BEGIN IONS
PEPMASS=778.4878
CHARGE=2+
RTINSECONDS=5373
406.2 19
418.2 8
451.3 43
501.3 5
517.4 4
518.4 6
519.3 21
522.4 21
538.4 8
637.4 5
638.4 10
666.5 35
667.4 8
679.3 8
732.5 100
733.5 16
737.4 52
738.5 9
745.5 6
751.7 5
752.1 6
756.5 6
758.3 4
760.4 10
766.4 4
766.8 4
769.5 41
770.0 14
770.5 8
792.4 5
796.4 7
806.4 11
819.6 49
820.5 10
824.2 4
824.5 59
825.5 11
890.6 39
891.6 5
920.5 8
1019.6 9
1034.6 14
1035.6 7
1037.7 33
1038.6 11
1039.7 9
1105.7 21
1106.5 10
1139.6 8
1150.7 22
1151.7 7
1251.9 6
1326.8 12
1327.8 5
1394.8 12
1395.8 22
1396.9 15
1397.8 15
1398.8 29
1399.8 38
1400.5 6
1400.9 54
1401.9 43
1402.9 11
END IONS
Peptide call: (+304.21)-TLFASPLAK(+304.21), near certain
Mods: a TMTpro tag on the N-terminus and a TMTpro tag on K9; Chemical formula: C61[13C]14H124N12[15N]4O18; Precursor error: -1.3 ppm; Share of listed intensity explained: 62%; Cleavages seen: 7 of 8; Taxon: Homo sapiens; Order taken from the database: P6-L7
Fragment ions: y1 +K(+304.21) (451.3), y2 +A (522.4), y4 +PL (732.5), y5 +S (819.6), y6 +A (890.6), y7 +F (1037.7), y8 +L (1150.7), b1 +(+304.21)-T (406.2), b3 +LF (666.5), b4 +A (737.4), b5 +S (824.5), b7 +PL (1034.6), b8 +A (1105.7), y7-H2O (1019.6), b2-H2O (501.3), b5-H2O (806.4), a3 (638.4), b2 or y7²⁺ (519.3), prec-H2O²⁺ (769.5), b3 iso1 (667.4), y4 iso1 (733.5), b4 iso1 (738.5), y5 iso1 (820.5), b5 iso1 (825.5), y6 iso1 (891.6), b7 iso1 (1035.6), y7 iso1 (1038.6), b8 iso1 (1106.5), y8 iso1 (1151.7)

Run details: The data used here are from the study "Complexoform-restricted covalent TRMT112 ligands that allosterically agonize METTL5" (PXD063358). Sampled organism(s): Homo sapiens. Recorded for this sample: strain: Ramos; material: cells; extract: streptavidin enrichment of probe-labelled proteins (protein-directed ABPP); method: TMT multiplex, MS3, Orbitrap; multiplexed conditions: DMSO or competitors FWG-1A, FWG-1B, FWG-2A, FWG-2B (50 µM, 3 h) followed by alkyne probes FWG-3A, FWG-3B, FWG-4A, FWG-4B (10 µM, 1 h); fraction: 01. Enzyme: trypsin. Note that fragmentation was by CID. Fragment masses are of low resolution, good to about 0.5 m/z.